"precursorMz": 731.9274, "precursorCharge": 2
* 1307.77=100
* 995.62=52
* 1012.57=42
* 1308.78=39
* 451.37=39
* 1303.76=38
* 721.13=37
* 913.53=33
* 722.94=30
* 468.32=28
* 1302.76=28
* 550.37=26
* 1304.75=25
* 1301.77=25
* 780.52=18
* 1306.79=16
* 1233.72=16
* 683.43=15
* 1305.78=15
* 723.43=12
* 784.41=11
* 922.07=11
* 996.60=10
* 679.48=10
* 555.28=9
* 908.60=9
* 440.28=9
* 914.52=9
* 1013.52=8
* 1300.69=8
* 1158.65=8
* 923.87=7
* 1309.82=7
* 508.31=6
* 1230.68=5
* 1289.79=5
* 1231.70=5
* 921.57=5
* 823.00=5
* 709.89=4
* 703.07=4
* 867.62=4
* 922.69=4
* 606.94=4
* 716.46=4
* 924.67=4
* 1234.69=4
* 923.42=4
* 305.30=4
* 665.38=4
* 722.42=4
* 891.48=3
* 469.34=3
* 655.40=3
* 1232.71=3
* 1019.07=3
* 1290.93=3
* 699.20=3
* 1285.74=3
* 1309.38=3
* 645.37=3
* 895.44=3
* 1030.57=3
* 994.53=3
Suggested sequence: [TMTpro]-YSQTEVK[TMTpro]
Probability correct: 99%
Other possibilities: none close
Modified residues: a TMTpro tag on the N-terminus and a TMTpro tag on K7
Elemental formula: C53[13C]14H109N11[15N]4O20
Cleavages seen: 6 of 6
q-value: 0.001
Neutral mass: 1461.840 Da
Peptide ends: one end was not made by the enzyme
Fragment annotation: 440.28 a1 | 451.37 y1 | 468.32 b1 | 469.34 b1 isotope | 550.37 y2 | 555.28 b2 | 655.40 a3 | 665.38 b3-18 | 679.48 y3 | 683.43 b3 | 722.94 parent-18^2 | 780.52 y4 | 784.41 b4 | 891.48 y5-17 | 895.44 b5-18 | 908.60 y5 | 913.53 b5 | 914.52 b5 isotope | 994.53 b6-18 | 995.62 y6 | 996.60 y6 isotope | 1012.57 b6 | 1013.52 b6 isotope

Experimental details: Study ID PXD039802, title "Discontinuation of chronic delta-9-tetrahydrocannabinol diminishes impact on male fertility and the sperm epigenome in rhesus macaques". organism=Macaca mulatta. Conditions of this sample: run type: fraction series; material: seminal fluid; mixed conditions: pre-THC, moderate THC, heavy THC and post-discontinuation samples plus pooled reference. Cleaved with trypsin. The data come from Orbitrap Fusion. Fragment m/z values are accurate only to about 0.5.